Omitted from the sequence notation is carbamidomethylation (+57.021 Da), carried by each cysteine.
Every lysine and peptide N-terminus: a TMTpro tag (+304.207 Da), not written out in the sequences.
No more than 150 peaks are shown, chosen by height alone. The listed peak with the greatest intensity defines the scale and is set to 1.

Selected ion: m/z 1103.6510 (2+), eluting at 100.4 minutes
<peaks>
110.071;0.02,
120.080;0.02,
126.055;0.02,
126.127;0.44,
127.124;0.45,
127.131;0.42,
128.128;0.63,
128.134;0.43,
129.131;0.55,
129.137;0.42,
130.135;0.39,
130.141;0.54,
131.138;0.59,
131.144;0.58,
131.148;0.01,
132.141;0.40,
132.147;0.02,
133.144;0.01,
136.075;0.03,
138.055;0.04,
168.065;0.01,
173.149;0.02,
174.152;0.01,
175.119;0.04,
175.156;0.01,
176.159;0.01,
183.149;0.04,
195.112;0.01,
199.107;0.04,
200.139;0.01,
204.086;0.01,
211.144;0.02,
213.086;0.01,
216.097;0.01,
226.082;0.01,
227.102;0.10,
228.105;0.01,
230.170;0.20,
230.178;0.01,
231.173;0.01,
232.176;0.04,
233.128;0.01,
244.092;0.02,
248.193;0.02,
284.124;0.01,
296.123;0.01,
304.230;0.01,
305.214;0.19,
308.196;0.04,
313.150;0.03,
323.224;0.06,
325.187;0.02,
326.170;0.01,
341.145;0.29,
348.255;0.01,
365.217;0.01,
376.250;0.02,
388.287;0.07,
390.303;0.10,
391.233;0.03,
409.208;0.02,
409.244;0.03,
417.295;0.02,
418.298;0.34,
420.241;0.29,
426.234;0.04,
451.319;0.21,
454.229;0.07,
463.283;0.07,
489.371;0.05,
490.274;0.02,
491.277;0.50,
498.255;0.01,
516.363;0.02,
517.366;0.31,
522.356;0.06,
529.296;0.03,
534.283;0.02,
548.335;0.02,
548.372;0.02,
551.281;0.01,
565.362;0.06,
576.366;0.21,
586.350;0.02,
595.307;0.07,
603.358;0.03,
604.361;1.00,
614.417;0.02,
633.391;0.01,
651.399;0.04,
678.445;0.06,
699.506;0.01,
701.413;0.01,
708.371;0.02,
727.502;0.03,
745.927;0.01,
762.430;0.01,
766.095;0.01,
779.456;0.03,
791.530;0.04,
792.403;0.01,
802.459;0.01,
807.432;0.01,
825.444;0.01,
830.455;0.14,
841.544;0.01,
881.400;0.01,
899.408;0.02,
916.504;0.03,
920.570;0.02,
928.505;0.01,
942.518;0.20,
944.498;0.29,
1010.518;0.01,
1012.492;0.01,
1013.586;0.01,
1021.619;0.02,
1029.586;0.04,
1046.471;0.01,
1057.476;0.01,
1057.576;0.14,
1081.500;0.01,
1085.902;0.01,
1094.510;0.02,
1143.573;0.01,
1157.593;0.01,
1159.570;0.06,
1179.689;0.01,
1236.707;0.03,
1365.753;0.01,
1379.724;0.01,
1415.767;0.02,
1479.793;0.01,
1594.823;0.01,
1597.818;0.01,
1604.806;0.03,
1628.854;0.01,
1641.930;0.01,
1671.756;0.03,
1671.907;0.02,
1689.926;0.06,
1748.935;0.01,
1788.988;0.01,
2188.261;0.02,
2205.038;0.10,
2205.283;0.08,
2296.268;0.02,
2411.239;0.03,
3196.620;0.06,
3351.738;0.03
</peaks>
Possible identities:
  LVPINEGGTTELLNK - confident
PTMs: only the fixed ones | Mass error: +0.4 ppm | Intensity explained: 58% | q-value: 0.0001 | Measured neutral mass: 2205.287 Da
Peak assignments: 451.319 -> y1, 565.362 -> y2, 678.445 -> y3, 791.530 -> y4, 920.570 -> y5, 1021.619 -> y6, 1179.689 -> y8, 1236.707 -> y9, 1365.753 -> y10, 1479.793 -> y11, 1689.926 -> y13, 1788.988 -> y14, 418.298 -> b1, 517.366 -> b2, 614.417 -> b3, 727.502 -> b4, 841.544 -> b5, 1415.767 -> b11, 1641.930 -> b13, 548.335 -> y2-NH3, 1671.907 -> y13-H2O, 390.303 -> a1, 489.371 -> a2, 699.506 -> a4, 216.097 -> internal GGT, 226.082 -> internal EGG-H2O, 244.092 -> internal EGG, 325.187 -> internal PIN, 454.229 -> internal PINE, 305.214 -> intact tag, 126.127 -> reporter, 127.124 -> reporter, 127.131 -> reporter, 128.128 -> reporter, 128.134 -> reporter, 129.131 -> reporter, 129.137 -> reporter, 130.135 -> reporter, 130.141 -> reporter, 131.138 -> reporter, 131.144 -> reporter, 131.148 -> reporter, 132.141 -> reporter, 132.147 -> reporter, 133.144 -> reporter

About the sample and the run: Material from Mus musculus was analysed. Recorded for this sample: material: chondrocytes; extract: total protein (unenriched); fraction: 10. Proteins were cut into peptides with trypsin. Acquisition instrument: Orbitrap Fusion Lumos.